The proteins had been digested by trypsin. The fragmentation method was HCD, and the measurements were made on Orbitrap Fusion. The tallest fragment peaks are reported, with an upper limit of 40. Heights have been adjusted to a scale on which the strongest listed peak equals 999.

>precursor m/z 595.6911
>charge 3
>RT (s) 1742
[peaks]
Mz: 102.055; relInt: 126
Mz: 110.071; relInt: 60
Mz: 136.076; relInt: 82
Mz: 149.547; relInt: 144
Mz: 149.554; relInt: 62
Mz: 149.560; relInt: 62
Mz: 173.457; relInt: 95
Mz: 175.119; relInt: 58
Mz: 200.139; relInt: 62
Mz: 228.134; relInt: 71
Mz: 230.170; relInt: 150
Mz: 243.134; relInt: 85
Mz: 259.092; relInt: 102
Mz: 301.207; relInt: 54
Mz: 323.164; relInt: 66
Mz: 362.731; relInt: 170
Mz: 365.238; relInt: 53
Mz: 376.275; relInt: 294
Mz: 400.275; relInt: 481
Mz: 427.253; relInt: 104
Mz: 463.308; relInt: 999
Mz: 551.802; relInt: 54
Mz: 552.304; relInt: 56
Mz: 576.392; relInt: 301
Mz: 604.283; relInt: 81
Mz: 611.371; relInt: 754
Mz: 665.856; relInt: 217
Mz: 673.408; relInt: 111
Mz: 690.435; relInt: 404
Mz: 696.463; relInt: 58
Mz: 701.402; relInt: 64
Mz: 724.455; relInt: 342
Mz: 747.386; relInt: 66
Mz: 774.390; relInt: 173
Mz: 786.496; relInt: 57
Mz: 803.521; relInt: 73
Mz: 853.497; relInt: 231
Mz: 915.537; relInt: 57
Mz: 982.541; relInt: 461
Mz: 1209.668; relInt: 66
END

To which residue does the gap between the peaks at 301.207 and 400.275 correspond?
The spacing comes out at 99.068. That corresponds to valine (V), residue mass 99.068.

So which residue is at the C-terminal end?
K = lysine.

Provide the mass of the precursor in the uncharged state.
Multiplying (m/z − 1.00728) by 3 gives a neutral mass of 1784.051 Da.

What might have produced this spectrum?
[TMT6plex]-AVPNLEELNISK[TMT6plex]
Posterior probability: 99%

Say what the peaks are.
imm(E) 102.055, int. NL-28 200.139, int. NL 228.134, whole tag 230.170, int. LE 243.134, int. EE 259.092, b1 301.207, y1 376.275, b2 400.275, y2 463.308, y3 576.392, b4 611.371, y4-17 673.408, y4 690.435, a5 696.463, b5 724.455, y5-17 786.496, y5 803.521, b6 853.497, y6-17 915.537, b7 982.541, b9 1209.668